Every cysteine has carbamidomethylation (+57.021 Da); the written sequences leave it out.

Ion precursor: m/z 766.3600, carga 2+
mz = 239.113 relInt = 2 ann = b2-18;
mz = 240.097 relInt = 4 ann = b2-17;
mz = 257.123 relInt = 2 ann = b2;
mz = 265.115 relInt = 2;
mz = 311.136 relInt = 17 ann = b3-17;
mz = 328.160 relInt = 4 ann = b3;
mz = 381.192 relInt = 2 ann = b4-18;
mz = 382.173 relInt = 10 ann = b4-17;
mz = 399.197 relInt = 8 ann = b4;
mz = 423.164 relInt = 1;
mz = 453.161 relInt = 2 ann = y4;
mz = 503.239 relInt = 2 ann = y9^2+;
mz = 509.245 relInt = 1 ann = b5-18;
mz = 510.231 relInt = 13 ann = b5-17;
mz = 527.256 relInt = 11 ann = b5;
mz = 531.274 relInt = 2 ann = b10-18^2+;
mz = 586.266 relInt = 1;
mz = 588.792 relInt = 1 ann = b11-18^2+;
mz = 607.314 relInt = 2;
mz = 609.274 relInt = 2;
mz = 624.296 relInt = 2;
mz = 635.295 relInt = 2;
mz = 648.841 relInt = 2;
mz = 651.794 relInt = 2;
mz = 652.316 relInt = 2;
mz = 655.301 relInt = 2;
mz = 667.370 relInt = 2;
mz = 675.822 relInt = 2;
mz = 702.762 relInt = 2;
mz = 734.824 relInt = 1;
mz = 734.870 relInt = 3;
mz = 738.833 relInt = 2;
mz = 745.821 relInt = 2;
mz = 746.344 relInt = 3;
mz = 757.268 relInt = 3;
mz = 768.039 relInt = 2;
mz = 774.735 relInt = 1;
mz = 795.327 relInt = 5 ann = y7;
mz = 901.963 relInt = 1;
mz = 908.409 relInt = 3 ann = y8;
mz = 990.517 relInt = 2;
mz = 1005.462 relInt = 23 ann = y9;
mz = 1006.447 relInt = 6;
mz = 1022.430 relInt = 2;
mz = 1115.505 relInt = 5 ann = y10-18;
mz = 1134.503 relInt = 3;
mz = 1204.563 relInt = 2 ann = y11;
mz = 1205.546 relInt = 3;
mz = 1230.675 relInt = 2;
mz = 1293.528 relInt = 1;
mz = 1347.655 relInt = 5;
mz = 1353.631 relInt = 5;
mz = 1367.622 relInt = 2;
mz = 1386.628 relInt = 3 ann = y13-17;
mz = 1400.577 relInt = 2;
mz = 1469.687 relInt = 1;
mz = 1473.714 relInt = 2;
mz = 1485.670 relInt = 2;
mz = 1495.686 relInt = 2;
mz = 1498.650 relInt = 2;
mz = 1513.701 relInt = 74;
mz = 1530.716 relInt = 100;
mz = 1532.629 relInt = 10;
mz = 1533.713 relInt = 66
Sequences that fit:
- QQAAQPLGERDGDF | 99%
Theoretical neutral mass: 1530.7063 Da | Explained intensity: 26% | Source protein: Ethanolamine-phosphate cytidylyltransferase (PCYT2, Q99447) | Location: 376-389 | Precursor neutral mass: 1530.705 Da | Residues whose order the peaks leave open: G8-R10, D11-F14

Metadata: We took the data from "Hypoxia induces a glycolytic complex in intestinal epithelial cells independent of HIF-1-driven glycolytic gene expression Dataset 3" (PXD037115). Biological source: Homo sapiens. Conditions of this sample: strain: Caco-2; material: cells. The digest was prepared with trypsin. MS/MS acquired on Q Exactive. Where isotope peaks gave a fragment's charge, it was converted to its singly charged m/z.